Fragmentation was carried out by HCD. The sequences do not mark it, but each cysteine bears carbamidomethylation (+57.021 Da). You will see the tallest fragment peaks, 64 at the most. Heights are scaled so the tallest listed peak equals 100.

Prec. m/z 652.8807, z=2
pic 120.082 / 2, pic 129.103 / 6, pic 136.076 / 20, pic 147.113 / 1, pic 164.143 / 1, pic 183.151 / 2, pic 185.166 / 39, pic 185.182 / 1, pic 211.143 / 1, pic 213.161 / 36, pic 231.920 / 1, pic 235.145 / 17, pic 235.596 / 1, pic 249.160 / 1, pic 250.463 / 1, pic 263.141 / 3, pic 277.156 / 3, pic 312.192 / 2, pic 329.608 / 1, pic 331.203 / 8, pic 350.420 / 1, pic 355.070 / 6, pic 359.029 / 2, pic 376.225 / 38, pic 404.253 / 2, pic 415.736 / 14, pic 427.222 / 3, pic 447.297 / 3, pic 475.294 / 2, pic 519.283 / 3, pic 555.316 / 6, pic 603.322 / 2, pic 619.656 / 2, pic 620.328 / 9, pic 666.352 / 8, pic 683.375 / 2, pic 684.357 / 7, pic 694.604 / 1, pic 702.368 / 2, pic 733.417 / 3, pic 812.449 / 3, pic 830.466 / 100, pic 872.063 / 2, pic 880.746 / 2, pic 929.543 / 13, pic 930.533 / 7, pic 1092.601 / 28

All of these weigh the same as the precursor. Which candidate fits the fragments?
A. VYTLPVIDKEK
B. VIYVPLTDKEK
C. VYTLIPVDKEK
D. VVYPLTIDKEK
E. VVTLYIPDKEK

Answer: B, VIYVPLTDKEK. Per candidate, the matched b and y ions number 4 for A, 12 for B, 4 for C, 4 for D and 3 for E.

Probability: 0.99
Assigned peaks: 129.10 y1-H2O, 136.08 immonium Y, 147.11 y1, 183.15 internal-PL-CO, 185.17 a2, 211.14 internal-PL, 213.16 b2, 235.15 internal-YV-CO, 249.16 internal-IY-CO, 263.14 internal-YV, 277.16 internal-IY, 312.19 internal-PLT, 376.23 b3, 404.25 y3, 415.74 y7(2+), 427.22 internal-PLTD, 447.30 a4, 475.29 b4, 519.28 y4, 555.32 internal-PLTDK, 620.33 y5, 684.36 internal-PLTDKE, 733.42 y6, 812.45 y7-H2O, 830.47 y7, 929.54 y8, 1092.60 y9